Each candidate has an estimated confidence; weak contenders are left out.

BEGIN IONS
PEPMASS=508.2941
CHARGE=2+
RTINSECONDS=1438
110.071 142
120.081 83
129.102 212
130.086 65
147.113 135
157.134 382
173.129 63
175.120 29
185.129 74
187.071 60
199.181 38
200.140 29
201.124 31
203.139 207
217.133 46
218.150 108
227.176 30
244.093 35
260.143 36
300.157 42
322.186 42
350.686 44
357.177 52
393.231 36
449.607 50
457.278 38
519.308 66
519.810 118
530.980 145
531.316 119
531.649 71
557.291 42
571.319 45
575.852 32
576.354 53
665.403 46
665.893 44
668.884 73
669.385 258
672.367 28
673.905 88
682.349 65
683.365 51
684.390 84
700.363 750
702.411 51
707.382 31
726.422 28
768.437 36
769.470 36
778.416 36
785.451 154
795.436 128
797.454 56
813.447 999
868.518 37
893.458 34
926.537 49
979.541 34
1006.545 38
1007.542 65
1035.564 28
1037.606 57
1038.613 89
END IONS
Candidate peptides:
#1 KQSIGGELLA, 0.99
PTMs: none
Chemical formula: C44H78N12O15
Share of listed intensity explained: 43%
Cleavages seen: 5 of 9
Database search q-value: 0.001
Protein: Small ribosomal subunit protein uS8 (rpsH, B2UQM4)
Precursor neutral mass: 1014.574 Da
Specificity: one end was not made by the enzyme
Fragment annotation: 185.13: y2-18, 203.14: y2, 244.09: internal GGE, 300.16: internal GEL, 350.69: b7^2+, 357.18: internal IGGE, 457.28: b4, 571.32: b6, 672.37: a7, 682.35: b7-18, 700.36: b7, 785.45: a8, 795.44: b8-18, 813.45: b8, 926.54: b9

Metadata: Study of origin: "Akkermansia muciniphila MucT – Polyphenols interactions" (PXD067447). Sampled organism(s): Akkermansia muciniphila ATCC BAA-835. Sample details: strain: MucT (ATCC BAA-835); material: cells; medium: basal medium; treatment: vehicle control; time: 21 h. Proteolysis: trypsin. Measured on Orbitrap Exploris 480 (HCD).